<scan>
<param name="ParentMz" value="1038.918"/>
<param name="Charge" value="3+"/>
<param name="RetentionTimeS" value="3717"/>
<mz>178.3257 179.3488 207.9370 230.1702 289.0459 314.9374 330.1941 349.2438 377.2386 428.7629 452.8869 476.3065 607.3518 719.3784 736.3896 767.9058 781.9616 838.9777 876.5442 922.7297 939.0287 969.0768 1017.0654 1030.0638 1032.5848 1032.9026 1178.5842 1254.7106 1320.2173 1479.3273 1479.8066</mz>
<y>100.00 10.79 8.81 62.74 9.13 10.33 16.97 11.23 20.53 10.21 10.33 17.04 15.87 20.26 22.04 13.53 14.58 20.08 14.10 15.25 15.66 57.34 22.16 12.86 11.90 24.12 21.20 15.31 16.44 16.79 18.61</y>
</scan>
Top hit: [+229.1629]-FVMEVEVDGQK[+229.1629]FQGAGSNK[+229.1629]K[+229.1629]
Assignment confidence: fairly confident, 90%
Chemical formula: C128[13C]16H232N30[15N]4O39S; Calculated mass: 3113.7355 Da; Bond coverage: 6 of 19; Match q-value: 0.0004; Stretches of unproven order: V5-D8, G9-Q10, K11-K20
Ion assignments: whole tag = 230.1702, a1 = 349.2438, b1 = 377.2386, b2 = 476.3065, b3 = 607.3518, b4 = 736.3896, y10++ = 876.5442, y12++ = 969.0768, precursor-H2O+++ = 1032.9026, b8 = 1178.5842, y17++ = 1254.7106, y18++ = 1320.2173

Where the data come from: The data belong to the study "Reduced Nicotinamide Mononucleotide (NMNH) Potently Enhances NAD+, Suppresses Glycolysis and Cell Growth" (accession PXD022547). Sample from Homo sapiens. Sample conditions: material: cultured cells. The proteins underwent trypsin digestion. Fragmentation: HCD; instrument: Orbitrap Fusion Lumos.